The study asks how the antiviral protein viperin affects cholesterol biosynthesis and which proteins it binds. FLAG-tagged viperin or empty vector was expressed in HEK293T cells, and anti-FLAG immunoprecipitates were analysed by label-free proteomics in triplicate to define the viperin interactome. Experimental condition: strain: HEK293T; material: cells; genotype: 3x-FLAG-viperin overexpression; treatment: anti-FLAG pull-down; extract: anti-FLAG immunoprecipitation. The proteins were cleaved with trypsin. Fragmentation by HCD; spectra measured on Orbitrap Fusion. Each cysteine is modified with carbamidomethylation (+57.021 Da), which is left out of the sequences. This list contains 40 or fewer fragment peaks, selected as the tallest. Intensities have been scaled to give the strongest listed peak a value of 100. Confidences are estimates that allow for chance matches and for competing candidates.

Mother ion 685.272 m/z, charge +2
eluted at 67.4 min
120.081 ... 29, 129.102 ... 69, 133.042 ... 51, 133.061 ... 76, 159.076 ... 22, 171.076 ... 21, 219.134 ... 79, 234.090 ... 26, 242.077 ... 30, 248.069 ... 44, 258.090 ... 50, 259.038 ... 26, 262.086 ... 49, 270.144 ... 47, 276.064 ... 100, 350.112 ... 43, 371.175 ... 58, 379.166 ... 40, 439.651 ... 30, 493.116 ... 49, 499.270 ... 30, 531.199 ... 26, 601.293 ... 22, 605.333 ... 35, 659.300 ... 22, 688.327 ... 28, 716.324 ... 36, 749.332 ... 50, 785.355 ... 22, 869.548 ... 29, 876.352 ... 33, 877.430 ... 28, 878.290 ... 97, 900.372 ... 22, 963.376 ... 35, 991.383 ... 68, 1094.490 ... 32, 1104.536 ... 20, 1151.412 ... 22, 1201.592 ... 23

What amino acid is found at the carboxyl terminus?
The residue is valine (V).

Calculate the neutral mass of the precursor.
(m/z − 1.00728) × 2 = 1368.529 Da.

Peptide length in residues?
The peptide has 11 residues.

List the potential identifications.
DCGCKPCICTV [99%]

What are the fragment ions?
y2 219.134, y3 379.166, y6 749.332, y7 877.430, y9 1094.490, b2 276.064, b4 493.116, b7 878.290, b7²⁺ 439.651, b8 991.383, b9 1151.412, a2 248.069, int PCI 371.175, int KPCI 499.270, imm C(cam) 133.042

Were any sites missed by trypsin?
No site was missed.

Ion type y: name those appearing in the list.
y2, y3, y6, y7 and y9.